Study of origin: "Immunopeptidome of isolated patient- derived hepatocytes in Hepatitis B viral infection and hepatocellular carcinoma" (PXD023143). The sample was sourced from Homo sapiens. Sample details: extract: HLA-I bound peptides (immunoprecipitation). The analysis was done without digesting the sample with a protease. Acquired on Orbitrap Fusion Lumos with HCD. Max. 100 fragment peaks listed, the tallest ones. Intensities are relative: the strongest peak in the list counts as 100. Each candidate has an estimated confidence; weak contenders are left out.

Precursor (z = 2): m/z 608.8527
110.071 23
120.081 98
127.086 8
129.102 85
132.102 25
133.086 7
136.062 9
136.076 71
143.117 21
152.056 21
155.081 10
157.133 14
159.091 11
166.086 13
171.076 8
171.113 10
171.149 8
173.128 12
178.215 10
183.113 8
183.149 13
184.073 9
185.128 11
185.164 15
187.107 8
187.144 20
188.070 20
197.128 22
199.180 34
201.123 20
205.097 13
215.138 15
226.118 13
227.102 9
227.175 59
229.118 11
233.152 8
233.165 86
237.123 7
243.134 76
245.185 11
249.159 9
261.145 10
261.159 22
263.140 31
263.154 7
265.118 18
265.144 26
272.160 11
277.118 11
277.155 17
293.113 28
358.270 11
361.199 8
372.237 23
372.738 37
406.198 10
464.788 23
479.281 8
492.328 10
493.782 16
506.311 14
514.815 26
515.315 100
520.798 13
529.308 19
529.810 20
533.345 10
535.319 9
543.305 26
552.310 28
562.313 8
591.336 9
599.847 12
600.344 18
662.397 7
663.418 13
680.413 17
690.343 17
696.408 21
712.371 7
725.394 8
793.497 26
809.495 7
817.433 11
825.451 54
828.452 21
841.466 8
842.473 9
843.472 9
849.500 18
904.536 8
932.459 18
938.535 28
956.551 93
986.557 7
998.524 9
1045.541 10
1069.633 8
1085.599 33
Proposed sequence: FLKKYLYEI 0.99
Monoisotopic mass: 1215.6903 Da
Precursor mass error: +0.4 ppm
Matched intensity: 33%
Cleavages seen: 7 of 8
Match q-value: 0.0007
Source protein: Albumin (ALB, P02768)
Residues: 158-166
Species: Homo sapiens
Order not shown by the fragments: K4-Y5
Peak labels:
132.102 → y1
261.145 → y2
828.452 → y6
1069.633 → y8
535.319 → y8^2
261.159 → b2
680.413 → b5
793.497 → b6
956.551 → b7
1085.599 → b8
543.305 → b8^2
243.134 → y2-18
406.198 → y3-18
662.397 → b5-18
233.165 → a2
599.847 → parent-18^2
600.344 → parent-17^2
533.345 → internal LKKY
120.081 → imm. F
136.076 → imm. Y